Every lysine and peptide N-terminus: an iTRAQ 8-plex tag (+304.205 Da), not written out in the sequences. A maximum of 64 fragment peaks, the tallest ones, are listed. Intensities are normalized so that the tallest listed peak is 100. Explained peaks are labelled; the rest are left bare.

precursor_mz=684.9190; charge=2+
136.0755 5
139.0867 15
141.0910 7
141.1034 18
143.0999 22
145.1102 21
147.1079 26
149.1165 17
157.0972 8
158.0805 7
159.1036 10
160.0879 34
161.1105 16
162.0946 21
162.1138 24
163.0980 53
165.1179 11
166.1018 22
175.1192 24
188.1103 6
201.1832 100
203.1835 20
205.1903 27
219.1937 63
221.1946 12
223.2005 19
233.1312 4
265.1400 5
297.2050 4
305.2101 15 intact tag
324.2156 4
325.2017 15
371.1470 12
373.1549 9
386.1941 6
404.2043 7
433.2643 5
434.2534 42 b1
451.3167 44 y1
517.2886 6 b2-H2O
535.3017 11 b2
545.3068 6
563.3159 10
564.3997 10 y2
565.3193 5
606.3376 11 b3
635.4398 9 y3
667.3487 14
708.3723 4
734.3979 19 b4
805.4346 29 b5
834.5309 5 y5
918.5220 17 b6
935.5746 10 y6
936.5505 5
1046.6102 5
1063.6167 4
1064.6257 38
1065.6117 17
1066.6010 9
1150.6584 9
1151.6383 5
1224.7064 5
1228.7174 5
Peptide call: ETAQALK
Probability: 0.80
Alternatives: ETAQAIK - 0.15
Observed mass: 1367.823 Da

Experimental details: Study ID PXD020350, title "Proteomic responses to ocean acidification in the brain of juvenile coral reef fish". The origin of the sample is Acanthochromis polyacanthus. Conditions of this sample: material: whole brain; time: juvenile, 5 weeks old; extract: protein, tryptic peptides, SCX fractionated; mixed channels: control and elevated CO2 (short-term, long-term, inter-generational) for sensitive and tolerant parental phenotypes. Protein digestion was performed with trypsin. For these measurements the instrument was Q Exactive HF.